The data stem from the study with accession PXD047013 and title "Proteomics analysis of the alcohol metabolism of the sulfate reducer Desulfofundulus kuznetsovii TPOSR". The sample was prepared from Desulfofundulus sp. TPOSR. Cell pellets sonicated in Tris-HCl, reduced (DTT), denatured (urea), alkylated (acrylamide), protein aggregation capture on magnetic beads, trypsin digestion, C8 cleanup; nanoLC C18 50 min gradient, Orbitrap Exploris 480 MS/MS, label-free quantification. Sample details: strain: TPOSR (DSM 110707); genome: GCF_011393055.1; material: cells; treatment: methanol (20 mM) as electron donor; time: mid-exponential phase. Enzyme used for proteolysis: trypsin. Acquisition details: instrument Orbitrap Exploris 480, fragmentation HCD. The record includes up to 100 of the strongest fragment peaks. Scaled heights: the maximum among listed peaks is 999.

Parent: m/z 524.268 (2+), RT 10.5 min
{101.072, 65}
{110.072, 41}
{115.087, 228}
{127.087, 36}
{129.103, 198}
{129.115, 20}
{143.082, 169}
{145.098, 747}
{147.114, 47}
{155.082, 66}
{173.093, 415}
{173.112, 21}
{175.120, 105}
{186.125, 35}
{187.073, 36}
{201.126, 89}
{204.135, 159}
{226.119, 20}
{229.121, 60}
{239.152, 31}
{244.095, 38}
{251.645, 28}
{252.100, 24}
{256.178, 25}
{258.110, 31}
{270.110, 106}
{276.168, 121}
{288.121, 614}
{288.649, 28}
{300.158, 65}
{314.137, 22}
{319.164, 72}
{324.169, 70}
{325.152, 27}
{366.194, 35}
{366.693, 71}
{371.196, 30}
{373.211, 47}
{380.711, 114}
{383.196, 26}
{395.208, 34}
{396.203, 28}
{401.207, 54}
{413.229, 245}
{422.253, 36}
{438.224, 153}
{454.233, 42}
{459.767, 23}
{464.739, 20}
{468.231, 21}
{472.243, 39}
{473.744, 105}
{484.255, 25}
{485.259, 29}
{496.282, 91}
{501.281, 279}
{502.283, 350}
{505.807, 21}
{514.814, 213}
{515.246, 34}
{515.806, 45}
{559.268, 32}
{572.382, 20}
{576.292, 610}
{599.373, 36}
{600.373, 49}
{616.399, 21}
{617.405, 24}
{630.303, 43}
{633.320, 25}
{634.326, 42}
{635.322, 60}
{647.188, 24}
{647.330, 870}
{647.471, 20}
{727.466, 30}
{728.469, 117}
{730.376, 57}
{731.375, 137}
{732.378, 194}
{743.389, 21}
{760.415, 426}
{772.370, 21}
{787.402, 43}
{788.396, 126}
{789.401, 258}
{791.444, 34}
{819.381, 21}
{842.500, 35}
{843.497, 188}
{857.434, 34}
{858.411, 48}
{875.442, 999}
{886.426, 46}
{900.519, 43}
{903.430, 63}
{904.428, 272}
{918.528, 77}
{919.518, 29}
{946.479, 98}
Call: TADLAYHTR
Confidence: confident, 99%
PTMs: none
Monoisotopic mass: 1046.5145 Da
Bond coverage: 8 of 8
Neutral mass: 1046.521 Da
Residues whose order the peaks leave open: none
Ions assigned:
875.442 y7
647.330 y5
145.098 a2
288.121 b3
576.292 y4
760.415 y6
173.093 b2
413.229 y3
438.224 y7(2+)
276.168 y2
380.711 y6(2+)
270.110 b3-18
175.120 y1
473.744 y8(2+)
946.479 y8
201.126 DL-28 internal
324.169 y5(2+)
155.082 b2-18
300.158 ADL internal
229.121 DL internal
401.207 b4
858.411 y7-17
373.211 a4
630.303 y5-17
454.233 b5-18
110.072 imm(H)
472.243 b5
187.073 AD internal
857.434 y7-18
559.268 y4-17
371.196 ADLA internal
396.203 y3-17
288.649 y4(2+)
383.196 b4-18
772.370 b7
743.389 y6-17
464.739 y8-18(2+)
129.115 imm(R)